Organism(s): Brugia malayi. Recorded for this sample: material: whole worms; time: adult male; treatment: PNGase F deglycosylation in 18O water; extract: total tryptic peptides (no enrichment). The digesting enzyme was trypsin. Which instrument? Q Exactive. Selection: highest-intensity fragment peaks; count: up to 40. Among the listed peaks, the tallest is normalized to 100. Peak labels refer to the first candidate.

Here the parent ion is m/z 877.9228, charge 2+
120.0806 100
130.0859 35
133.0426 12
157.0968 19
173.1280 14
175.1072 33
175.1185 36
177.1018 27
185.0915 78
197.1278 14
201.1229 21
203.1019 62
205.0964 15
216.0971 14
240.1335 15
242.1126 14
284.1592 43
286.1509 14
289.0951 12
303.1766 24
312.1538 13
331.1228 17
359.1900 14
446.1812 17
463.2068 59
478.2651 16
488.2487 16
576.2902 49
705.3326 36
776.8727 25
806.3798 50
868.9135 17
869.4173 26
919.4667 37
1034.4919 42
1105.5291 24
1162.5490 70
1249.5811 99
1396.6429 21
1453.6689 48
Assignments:
120.0806: imm(F)
133.0426: imm(C(cam))
157.0968: int VG
173.1280: int TV-CO
175.1072: a2
175.1185: y1
177.1018: int GF-CO
185.0915: b2-H2O
201.1229: int TV
203.1019: b2
205.0964: int GF
216.0971: int SGA
284.1592: b3-H2O
286.1509: y2-NH3
289.0951: int C(cam)Q
303.1766: y2
331.1228: int SGAD
359.1900: b4
446.1812: y3-NH3
463.2068: y3
488.2487: b5-H2O
576.2902: y4
705.3326: y5
776.8727: y14 2+
806.3798: y6
868.9135: precursor-H2O 2+
869.4173: precursor-H2O 2+ isotope
919.4667: y7
1034.4919: y8
1105.5291: y9
1162.5490: y10
1249.5811: y11
1396.6429: y12
1453.6689: y13
Shortlist: {"TTVGFSGADLTEIC(cam)QR": "99%"}
Modifications: carbamidomethylation on C14
Chemical formula: C73H119N21O27S
Monoisotopic mass: 1753.8305 Da
Precursor error: +0.3 ppm
Intensity explained: 92%
Cleavages seen: 14 of 15
Source protein: vesicle-fusing ATPase (Bm1994, A0A0J9XXY9)
Organism: Brugia malayi